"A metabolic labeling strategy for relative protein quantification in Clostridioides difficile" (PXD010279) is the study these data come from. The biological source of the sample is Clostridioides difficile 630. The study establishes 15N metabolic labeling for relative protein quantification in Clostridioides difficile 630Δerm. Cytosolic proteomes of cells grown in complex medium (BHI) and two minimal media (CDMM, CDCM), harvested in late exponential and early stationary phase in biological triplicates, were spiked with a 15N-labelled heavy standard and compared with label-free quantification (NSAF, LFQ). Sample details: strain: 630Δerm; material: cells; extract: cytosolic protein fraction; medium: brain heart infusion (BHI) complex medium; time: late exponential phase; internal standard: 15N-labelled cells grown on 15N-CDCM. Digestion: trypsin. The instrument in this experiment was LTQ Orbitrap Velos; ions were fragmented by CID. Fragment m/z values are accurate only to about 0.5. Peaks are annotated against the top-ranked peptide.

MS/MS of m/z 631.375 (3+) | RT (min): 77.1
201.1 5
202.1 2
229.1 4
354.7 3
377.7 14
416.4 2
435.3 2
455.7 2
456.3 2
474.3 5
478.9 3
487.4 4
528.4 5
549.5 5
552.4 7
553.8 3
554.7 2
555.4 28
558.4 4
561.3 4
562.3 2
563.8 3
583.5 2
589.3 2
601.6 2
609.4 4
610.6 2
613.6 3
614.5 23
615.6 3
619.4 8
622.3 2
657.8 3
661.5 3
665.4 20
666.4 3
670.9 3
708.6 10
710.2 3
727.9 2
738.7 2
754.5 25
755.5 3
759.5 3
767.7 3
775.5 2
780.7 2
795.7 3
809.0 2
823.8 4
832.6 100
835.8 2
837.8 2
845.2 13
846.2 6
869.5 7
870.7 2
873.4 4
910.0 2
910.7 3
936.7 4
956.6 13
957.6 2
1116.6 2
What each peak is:
201.1 → a2
229.1 → b2
377.7 → y8²⁺
416.4 → y4
478.9 → y10²⁺
487.4 → y5
528.4 → y11²⁺
552.4 → b5
558.4 → y6
563.8 → y12²⁺
614.5 → y13²⁺
665.4 → b6
666.4 → b6 isotope
670.9 → y14²⁺
754.5 → y8
755.5 → y8 isotope
832.6 → y17²⁺
869.5 → y9
870.7 → y9 isotope
936.7 → b9
956.6 → y10
957.6 → y10 isotope
Peptide candidates:
1. DIPILITAVSDPVAAGLVK (0.99)
PTMs: none
Calculated mass: 1891.1030 Da
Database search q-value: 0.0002
Species: Clostridioides difficile